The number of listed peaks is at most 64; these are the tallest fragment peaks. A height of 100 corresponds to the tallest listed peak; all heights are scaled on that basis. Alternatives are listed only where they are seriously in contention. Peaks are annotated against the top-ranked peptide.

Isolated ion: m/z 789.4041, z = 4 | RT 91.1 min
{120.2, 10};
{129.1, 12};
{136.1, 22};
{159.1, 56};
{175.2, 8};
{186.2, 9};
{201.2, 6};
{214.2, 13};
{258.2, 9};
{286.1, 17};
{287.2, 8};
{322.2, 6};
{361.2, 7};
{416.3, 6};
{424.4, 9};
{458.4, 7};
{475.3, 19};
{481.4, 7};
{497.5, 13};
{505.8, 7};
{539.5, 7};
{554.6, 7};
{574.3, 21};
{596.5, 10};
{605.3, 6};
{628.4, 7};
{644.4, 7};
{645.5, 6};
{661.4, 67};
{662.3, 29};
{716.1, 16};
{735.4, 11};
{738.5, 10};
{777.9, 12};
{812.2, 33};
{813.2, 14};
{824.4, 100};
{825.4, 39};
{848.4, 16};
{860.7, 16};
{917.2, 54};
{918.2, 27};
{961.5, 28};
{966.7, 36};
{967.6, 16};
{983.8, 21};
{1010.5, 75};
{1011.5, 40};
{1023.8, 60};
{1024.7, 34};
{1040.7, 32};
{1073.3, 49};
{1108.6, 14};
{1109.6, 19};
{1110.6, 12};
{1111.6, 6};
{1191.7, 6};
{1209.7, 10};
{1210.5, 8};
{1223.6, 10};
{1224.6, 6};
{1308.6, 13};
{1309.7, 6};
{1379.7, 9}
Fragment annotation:
| m/z | ion |
|---|---|
| 175.2 | y1 +R |
| 361.2 | y3 +GE |
| 475.3 | y4 +N |
| 574.3 | y5 +V |
| 661.4 | y6 +S |
| 824.4 | y7 +Y |
| 1010.5 | y8 +W |
| 505.8 | y8^2 |
| 1109.6 | y9 +V |
| 1223.6 | y10 +N |
| 735.4 | b6 |
| 848.4 | b7 +L |
| 961.5 | b8 +L |
| 481.4 | b8^2 |
| 1108.6 | b9 +F |
| 1209.7 | b10 +T |
| 605.3 | b10^2 |
| 1308.6 | b11 +V |
| 1379.7 | b12 +A |
| 812.2 | b14^2 +KD |
| 860.7 | b15^2 +P |
| 917.2 | b16^2 +I |
| 966.7 | b17^2 +V |
| 1023.8 | b18^2 +N |
| 1073.3 | b19^2 +V |
| 716.1 | b19^3 |
| 777.9 | b20^3 +W |
| 286.1 | y2-H2O |
| 458.4 | y4-NH3 |
| 644.4 | y6-NH3 |
| 416.3 | b3-H2O |
| 1191.7 | b10-H2O |
| 120.2 | imm(F) |
| 136.1 | imm(Y) |
| 159.1 | imm(W) |
| 662.3 | y6 13C |
| 825.4 | y7 13C |
| 1011.5 | y8 13C |
| 1110.6 | y9 13C |
| 1210.5 | b10 13C |
| 1224.6 | y10 13C |
| 1309.7 | b11 13C |
Best match: YNREGDLLFTVAKDPIVNVWYSVNGER, 0.99
Modified residues: none
Error: -0.3 ppm
Matched intensity: 78%
Cleavages seen: 19 of 26
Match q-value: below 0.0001
Organism: Mus musculus
Neutral mass: 3153.587 Da
Order not shown by the fragments: Y1-D6, K13-D14, G25-E26

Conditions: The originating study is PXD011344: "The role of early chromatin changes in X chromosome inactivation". The analysed material came from Mus musculus. The sample: strain: TX1072 female embryonic stem cell line or derived clone; material: embryonic stem cell nuclear extract; extract: anti-FLAG immunoprecipitation, on-bead digest. The proteins underwent trypsin digestion. Instrument used: Orbitrap Fusion. Fragmentation used: HCD. Expect fragment mass errors of up to 0.5 m/z.